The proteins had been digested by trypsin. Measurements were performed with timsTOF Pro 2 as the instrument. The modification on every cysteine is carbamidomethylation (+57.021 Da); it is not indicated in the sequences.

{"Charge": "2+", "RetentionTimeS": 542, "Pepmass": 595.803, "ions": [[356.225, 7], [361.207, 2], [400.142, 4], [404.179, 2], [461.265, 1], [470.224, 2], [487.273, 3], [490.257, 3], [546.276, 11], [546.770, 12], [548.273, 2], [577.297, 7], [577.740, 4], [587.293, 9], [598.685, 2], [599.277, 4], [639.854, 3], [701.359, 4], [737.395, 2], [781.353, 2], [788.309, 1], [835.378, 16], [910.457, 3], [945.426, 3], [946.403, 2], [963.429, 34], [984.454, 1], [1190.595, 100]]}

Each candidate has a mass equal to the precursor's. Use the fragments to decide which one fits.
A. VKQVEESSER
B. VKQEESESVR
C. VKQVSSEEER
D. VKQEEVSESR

Choice B, VKQEESESVR. Matched b and y ions per candidate: 4 for A, 7 for B, 4 for C and 5 for D.

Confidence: firm
Explained peaks: 356.23 b3; 490.26 y4; 546.28 y9++; 577.30 y5; 587.29 precursor-NH3++; 701.36 b6; 835.38 y7; 945.43 y8-H2O; 946.40 y8-NH3; 963.43 y8; 1190.60 precursor